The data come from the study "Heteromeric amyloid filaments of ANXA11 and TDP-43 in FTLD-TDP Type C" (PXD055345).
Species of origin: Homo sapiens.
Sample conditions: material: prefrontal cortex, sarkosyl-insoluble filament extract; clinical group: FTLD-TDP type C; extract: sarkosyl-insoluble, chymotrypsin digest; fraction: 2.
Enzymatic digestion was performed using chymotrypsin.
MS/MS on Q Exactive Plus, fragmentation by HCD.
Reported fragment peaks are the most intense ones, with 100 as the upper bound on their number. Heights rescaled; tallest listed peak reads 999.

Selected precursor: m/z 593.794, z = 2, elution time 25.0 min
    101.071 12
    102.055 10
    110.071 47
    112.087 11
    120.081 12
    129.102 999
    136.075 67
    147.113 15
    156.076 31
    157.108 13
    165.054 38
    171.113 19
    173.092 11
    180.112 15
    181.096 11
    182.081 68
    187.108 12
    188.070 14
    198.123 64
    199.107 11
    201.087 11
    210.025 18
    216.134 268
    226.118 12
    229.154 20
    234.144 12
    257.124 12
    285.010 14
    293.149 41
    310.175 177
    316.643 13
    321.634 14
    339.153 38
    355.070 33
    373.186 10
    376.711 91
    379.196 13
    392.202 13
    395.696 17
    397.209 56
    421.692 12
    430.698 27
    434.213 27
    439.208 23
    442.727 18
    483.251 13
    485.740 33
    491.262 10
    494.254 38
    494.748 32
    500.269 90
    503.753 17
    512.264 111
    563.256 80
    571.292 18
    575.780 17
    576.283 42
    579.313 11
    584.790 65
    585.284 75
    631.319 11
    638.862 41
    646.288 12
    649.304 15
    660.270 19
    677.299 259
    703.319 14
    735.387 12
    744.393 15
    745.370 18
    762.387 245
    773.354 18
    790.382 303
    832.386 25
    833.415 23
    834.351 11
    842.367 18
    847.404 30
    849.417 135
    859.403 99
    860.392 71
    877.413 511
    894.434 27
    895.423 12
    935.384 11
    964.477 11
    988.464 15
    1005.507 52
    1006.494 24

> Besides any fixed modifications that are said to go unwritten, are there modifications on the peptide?
No, none to report.

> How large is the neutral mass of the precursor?
Subtract 1.00728 from the m/z and multiply the result by 2: 1185.573 Da.

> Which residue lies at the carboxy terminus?
Tyrosine, written Y.

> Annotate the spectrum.
y1 (182.081); y2 (310.175); y3 (397.209); b3 (434.213); b4 (563.256); b5 (677.299); b5²⁺ (339.153); b6 (790.382); b6²⁺ (395.696); b7 (877.413); b7²⁺ (439.208); b8 (1005.507); y2-NH3 (293.149); y3-H2O (379.196); b5-NH3 (660.270); b6-NH3 (773.354); b7-H2O (859.403); b7-NH3 (860.392); b7-NH3²⁺ (430.698); b8-H2O²⁺ (494.254); b8-NH3²⁺ (494.748); a5 (649.304); a6 (762.387); a7 (849.417); precursor-H2O²⁺ (584.790); precursor-NH3²⁺ (585.284); SK-H2O internal (198.123); SK internal (216.134); E immonium (102.055); R-NH3 immonium (112.087); Y immonium (136.075)

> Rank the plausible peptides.
1) RYNENLSKY (0.99)

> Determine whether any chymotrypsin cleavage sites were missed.
It contains 2, located after Y2 and L6.

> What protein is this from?
Citron Rho-interacting kinase (CIT, O14578), residues 1714 to 1722.